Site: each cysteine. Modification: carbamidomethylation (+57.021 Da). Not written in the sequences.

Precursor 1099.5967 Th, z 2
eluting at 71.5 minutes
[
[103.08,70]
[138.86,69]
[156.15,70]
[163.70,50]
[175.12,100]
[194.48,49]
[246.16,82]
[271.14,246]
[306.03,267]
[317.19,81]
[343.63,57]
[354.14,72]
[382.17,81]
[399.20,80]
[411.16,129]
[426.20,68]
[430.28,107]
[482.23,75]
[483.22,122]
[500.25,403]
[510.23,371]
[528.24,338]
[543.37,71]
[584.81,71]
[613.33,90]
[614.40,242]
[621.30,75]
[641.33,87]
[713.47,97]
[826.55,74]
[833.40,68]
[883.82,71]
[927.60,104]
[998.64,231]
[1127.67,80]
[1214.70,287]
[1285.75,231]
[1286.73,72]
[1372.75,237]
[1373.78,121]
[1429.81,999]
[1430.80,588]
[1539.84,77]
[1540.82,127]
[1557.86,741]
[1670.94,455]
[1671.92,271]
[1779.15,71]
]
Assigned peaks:
* 175.12 = y1
* 246.16 = y2
* 271.14 = int GGGV
* 317.19 = y3
* 354.14 = b5-H2O
* 411.16 = b6-H2O
* 430.28 = y4
* 500.25 = a7
* 510.23 = b7-H2O
* 528.24 = b7
* 543.37 = y5
* 613.33 = a8
* 614.40 = y6
* 641.33 = b8
* 713.47 = y7
* 826.55 = y8
* 927.60 = y9
* 998.64 = y10
* 1127.67 = y11
* 1214.70 = y12
* 1285.75 = y13
* 1372.75 = y14
* 1429.81 = y15
* 1539.84 = y16-H2O
* 1540.82 = y16-NH3
* 1557.86 = y16
* 1670.94 = y17
Proposed sequence: AGEGGGVIQGSASEATLVALLAAR, almost certain
PTMs: none; Elemental formula: C93H160N28O33; Calculated mass: 2197.1703 Da; Error: +3.9 ppm; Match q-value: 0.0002; Protein: Aromatic-L-amino-acid decarboxylase (DDC, P20711)

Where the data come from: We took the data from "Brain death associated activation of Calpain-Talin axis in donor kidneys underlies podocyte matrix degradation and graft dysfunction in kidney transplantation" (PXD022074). Sample source (organism): Homo sapiens. Conditions of this sample: run type: fraction series; material: kidney cortex biopsy, pooled; fraction: gel slice 13. The protease here was trypsin. What were the spectra measured on? Q Exactive HF.